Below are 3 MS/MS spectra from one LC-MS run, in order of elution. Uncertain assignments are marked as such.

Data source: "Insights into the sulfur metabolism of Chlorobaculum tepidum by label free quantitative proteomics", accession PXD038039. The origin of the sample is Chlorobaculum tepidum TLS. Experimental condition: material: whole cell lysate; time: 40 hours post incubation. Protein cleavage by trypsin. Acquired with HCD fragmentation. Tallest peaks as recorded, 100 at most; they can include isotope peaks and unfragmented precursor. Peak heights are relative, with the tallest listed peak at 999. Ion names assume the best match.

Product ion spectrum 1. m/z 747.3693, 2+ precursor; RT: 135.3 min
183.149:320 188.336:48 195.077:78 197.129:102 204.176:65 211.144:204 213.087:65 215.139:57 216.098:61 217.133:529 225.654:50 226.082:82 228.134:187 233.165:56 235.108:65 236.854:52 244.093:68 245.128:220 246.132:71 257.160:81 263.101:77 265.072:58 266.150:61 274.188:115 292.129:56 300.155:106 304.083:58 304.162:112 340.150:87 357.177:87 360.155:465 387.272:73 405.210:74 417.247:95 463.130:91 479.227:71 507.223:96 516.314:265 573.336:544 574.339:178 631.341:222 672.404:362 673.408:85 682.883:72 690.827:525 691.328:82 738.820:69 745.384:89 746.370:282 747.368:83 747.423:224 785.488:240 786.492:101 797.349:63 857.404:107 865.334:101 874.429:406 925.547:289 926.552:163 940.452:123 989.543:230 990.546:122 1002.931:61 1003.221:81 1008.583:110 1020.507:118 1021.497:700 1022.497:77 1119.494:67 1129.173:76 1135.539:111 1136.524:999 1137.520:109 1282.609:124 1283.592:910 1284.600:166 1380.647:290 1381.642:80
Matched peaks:
1136.524: y_9
1283.592: y_10
1021.497: y_8
217.133: internal PF-CO
690.827: y_11++
360.155: internal PFD
874.429: y_7
183.149: a_2
1380.647: y_11
516.314: y_4
631.341: y_5
245.128: internal PF
211.144: b_2
1284.600: y_10 13C
304.162: y_2
1137.520: y_9 13C
857.404: y_7-NH3
507.223: internal PFDF
417.247: y_3
745.384: y_6
747.368: precursor++
691.328: y_11++ 13C
1381.642: y_11 13C
263.101: internal FD
1022.497: y_8 13C
246.132: internal PF 13C
244.093: internal Q(+0.98)N
1119.494: y_9-NH3
235.108: internal FD-CO
216.098: internal Q(+0.98)N-CO
ID: IPFDFQ(+0.98)NDVIER (0.75); or IPFDFQN(+0.98)DVIER (0.25)
Observed mass: 1492.724 Da

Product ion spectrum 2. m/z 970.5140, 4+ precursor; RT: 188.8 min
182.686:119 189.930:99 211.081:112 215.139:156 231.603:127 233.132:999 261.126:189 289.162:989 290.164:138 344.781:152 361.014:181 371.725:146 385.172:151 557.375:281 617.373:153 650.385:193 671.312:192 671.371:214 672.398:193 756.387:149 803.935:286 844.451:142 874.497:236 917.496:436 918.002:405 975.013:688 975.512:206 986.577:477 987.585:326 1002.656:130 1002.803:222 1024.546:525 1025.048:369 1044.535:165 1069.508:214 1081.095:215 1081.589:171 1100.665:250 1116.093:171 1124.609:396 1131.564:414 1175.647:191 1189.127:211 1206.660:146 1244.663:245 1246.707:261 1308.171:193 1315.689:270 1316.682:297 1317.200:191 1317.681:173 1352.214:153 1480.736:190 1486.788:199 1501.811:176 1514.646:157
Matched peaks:
233.132: a_2
289.162: y_2
975.013: y_17++
1024.546: y_18++
917.496: y_16++
918.002: y_16++ 13C
1124.609: y_20++
1025.048: y_18++ 13C
1316.682: y_24++
803.935: y_14++
1246.707: b_12
1081.095: y_19++
1189.127: y_21++
975.512: y_17++ 13C
1308.171: y_24-NH3++
1175.647: b_11
261.126: b_2
1501.811: b_15
1116.093: y_20-NH3++
1081.589: y_19++ 13C
617.373: internal PLGLHV
1352.214: y_25++
385.172: internal PSAE
1206.660: y_34+++
290.164: y_2 13C
ID: M(+15.99)IPLGLHVLGQAPSAESLVDNLALLVSHSRPELDNR via the M+1 peak (0.70); or M(+15.99)IPLGLHVLGQ(+0.98)APSAESLVDNLALLVSHSRPELDNR (0.20)
Observed mass: 3878.027 Da (M+1 peak)

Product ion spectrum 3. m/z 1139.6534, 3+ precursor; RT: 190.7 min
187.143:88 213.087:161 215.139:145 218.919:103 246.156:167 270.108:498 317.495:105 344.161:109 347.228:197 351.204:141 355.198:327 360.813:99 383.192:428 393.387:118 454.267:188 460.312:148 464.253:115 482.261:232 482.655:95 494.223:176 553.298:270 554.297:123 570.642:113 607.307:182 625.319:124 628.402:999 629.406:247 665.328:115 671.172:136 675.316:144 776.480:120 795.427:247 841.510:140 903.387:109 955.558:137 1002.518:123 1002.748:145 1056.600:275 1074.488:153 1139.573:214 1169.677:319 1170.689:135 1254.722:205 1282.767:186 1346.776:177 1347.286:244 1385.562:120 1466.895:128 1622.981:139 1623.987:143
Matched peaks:
628.402: y_6
270.108: internal PDG
383.192: internal LPDG
1169.677: y_11
1056.600: y_10
553.298: internal PDGLVA
629.406: y_6 13C
795.427: b_8
1347.286: y_28++ 13C
482.261: internal PDGLV
1254.722: y_26++
347.228: y_3
1282.767: y_12
607.307: b_6-H2O
1346.776: y_28++
494.223: b_5-H2O
213.087: internal PD
460.312: y_4
215.139: a_2
1623.987: y_16 13C
841.510: y_8
1622.981: y_16
955.558: y_9
1170.689: y_11 13C
1466.895: y_14
625.319: b_6
554.297: internal PDGLVA 13C
ID: ELPDGLVAIGGGSTIDLGKGVALLLTNNVPALSLK via the M+1 peak (0.90)
Mods: none
Formula: C153H263N39O48
Cleavages seen: 14 of 34
Observed mass: 3415.938 Da (M+1 peak)
Stretches of unproven order: E1-L6, G10-K19, G20-V21, A22-L23, N28-V29, P30-A31, S33-K35